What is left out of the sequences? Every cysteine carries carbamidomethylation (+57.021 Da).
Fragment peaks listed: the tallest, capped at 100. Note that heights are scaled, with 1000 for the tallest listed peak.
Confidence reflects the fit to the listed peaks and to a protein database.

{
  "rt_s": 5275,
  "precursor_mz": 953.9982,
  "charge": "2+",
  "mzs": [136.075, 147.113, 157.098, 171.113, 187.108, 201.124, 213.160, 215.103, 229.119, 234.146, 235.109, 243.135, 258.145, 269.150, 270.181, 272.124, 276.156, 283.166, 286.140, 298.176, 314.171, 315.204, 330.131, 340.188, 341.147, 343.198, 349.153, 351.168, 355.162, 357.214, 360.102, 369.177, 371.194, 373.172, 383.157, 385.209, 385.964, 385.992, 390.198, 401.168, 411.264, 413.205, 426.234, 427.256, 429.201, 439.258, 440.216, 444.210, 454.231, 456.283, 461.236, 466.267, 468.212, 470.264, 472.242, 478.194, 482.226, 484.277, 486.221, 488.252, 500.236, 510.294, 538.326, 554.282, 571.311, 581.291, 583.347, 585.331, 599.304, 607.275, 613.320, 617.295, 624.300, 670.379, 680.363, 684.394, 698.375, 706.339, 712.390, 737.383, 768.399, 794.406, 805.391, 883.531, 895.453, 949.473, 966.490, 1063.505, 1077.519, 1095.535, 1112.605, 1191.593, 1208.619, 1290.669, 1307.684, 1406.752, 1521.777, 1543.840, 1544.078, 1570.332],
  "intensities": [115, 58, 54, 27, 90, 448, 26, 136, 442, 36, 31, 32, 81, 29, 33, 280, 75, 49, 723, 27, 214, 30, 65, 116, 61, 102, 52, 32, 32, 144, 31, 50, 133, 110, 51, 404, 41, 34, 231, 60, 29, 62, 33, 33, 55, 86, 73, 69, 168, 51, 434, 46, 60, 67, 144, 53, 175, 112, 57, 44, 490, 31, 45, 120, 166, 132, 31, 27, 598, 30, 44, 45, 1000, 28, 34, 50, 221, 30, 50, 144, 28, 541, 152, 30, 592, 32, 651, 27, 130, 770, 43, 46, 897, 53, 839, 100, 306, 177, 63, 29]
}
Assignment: DLGVDVVIEATGIYANEK selected as M+1, probability 90%
Chemical formula: C84H136N20O30
Monoisotopic mass: 1904.9731 Da
Intensity explained: 82%
Backbone bonds with an ion: 16 of 17
Peak labels:
* 136.08 = imm(Y)
* 147.11 = y1
* 157.10 = internal GV
* 171.11 = internal LG
* 187.11 = internal VD-CO
* 201.12 = a2
* 213.16 = internal VI
* 215.10 = internal VD
* 229.12 = b2
* 235.11 = internal YA
* 243.14 = internal IE
* 258.15 = a3
* 270.18 = internal LGV
* 272.12 = internal GVD
* 276.16 = y2
* 286.14 = b3
* 314.17 = internal VDV
* 343.20 = internal ATGI
* 349.15 = internal YAN
* 357.21 = a4
* 371.19 = internal GVDV
* 373.17 = y3-NH3
* 385.21 = b4
* 390.20 = y3
* 427.26 = internal DVVI
* 444.21 = y4-NH3
* 461.24 = y4
* 472.24 = a5
* 478.19 = internal YANE
* 482.23 = b5-H2O
* 500.24 = b5
* 571.31 = a6
* 581.29 = b6-H2O
* 599.30 = b6
* 607.28 = y5-NH3
* 624.30 = y5
* 670.38 = a7
* 680.36 = b7-H2O
* 698.38 = b7
* 737.38 = y6
* 794.41 = y7
* 895.45 = y8
* 966.49 = y9
* 1077.52 = y10-H2O
* 1095.54 = y10
* 1191.59 = y11-NH3
* 1208.62 = y11
* 1290.67 = y12-NH3
* 1307.68 = y12
* 1406.75 = y13
* 1521.78 = y14

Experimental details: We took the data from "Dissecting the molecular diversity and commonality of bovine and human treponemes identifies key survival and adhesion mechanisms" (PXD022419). Sample conditions: organism: Treponema phagedenis; material: cell pellet. The digesting enzyme was trypsin. The instrument in this experiment was Q Exactive.